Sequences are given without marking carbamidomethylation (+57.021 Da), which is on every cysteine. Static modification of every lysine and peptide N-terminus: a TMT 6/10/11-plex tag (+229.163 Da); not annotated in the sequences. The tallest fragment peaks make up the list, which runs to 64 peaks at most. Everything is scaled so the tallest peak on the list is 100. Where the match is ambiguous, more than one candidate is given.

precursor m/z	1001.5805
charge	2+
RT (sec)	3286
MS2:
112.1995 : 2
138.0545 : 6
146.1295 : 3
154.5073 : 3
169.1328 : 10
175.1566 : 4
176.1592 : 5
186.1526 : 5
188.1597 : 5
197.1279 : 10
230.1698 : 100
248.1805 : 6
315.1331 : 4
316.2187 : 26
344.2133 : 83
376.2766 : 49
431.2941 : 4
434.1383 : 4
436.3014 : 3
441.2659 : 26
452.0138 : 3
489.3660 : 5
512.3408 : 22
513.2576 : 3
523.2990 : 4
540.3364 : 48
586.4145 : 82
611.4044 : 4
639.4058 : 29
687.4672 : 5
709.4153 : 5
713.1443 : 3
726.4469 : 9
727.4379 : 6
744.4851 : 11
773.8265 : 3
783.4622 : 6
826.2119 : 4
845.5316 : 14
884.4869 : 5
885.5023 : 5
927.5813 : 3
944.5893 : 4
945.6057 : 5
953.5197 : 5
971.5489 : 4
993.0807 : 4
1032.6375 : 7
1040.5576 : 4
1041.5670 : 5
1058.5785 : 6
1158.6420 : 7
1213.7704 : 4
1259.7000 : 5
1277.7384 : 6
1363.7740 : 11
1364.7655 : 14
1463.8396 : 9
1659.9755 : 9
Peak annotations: 169.1328 int PV-28, 197.1279 int PV, 230.1698 whole tag, 316.2187 a1, 344.2133 b1, 376.2766 y1, 441.2659 b2, 489.3660 y2, 512.3408 a3, 523.2990 b3-17, 540.3364 b3, 586.4145 y3, 639.4058 b4, 687.4672 y4, 709.4153 b5-17, 726.4469 b5, 744.4851 y5, 783.4622 b6, 845.5316 y6, 884.4869 b7, 927.5813 y7-17, 944.5893 y7, 953.5197 b8-18, 971.5489 b8, 993.0807 precursor-17^2, 1040.5576 b9-18, 1041.5670 b9-18 iso1, 1058.5785 b9, 1259.7000 y11-17, 1363.7740 y12, 1364.7655 y12 iso1
Potential peptides:
1. NPVVSGTSSVTGTPLK (prob. 0.99)
Chemical formula: C82[13C]8H154N20[15N]2O28
Calculated monoisotopic mass: 2001.1512 Da
Matched intensity: 82%
Protein: Zinc finger homeobox protein 2 (Zfhx2, Q2MHN3)
Protein positions: 1810-1825
Neutral mass: 2001.146 Da
Stretches of unproven order: none

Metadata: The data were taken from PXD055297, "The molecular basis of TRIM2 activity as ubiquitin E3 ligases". The study covers Homo sapiens and Mus musculus. Digested with trypsin. Fragmentation by HCD.